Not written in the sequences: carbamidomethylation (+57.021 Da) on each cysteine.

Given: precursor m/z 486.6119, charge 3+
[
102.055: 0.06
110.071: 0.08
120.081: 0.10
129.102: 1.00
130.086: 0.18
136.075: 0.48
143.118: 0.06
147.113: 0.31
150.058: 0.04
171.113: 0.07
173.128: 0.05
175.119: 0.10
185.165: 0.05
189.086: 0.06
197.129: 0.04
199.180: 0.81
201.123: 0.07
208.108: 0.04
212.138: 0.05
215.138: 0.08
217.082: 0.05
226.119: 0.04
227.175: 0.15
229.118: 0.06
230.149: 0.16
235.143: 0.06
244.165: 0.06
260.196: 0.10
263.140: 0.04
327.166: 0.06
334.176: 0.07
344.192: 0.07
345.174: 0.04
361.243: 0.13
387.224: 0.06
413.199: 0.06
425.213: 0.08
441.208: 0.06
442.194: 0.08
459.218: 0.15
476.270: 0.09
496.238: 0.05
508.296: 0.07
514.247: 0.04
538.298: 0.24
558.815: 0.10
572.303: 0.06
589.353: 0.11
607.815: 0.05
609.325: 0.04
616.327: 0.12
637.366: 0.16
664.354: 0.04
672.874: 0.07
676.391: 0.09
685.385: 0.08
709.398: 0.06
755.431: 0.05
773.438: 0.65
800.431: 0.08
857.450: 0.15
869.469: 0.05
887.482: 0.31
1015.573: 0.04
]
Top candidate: LLDTKNPSLDTIK
Assignment confidence: 99%
Mods: none | Formula: C64H112N16O22 | Mass error: +0.1 ppm | Bonds covered: 12 of 12 | From protein: Cilia- and flagella-associated protein 206 (CFAP206, Q8IYR0) | Protein's organism: Homo sapiens | Observed mass: 1456.814 Da | Order not fixed by the main ion series: none
Fragment assignments:
mz,ion
147.113,y1
260.196,y2
361.243,y3
476.270,y4
589.353,y5
676.391,y6
773.438,y7
387.224,y7++
887.482,y8
1015.573,y9
508.296,y9++
558.815,y10++
616.327,y11++
672.874,y12++
227.175,b2
685.385,b6
869.469,b8
129.102,y1-H2O
130.086,y1-NH3
755.431,y7-H2O
607.815,y11-NH3++
664.354,y12-NH3++
199.180,a2
173.128,internal-SL-CO
189.086,internal-DT-CO
197.129,internal-TI-H2O
201.123,internal-SL
212.138,internal-TK-H2O
215.138,internal-TI
217.082,internal-DT
229.118,internal-LD
230.149,internal-TK
327.166,internal-DTK-H2O
344.192,internal-TKN
345.174,internal-DTK
413.199,internal-PSLD
459.218,internal-DTKN
514.247,internal-PSLDT

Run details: Species: Homo sapiens. Sample details: material: ejaculated spermatozoa. Peptides were produced with trypsin as the protease. The technique used to fragment the peptides was HCD.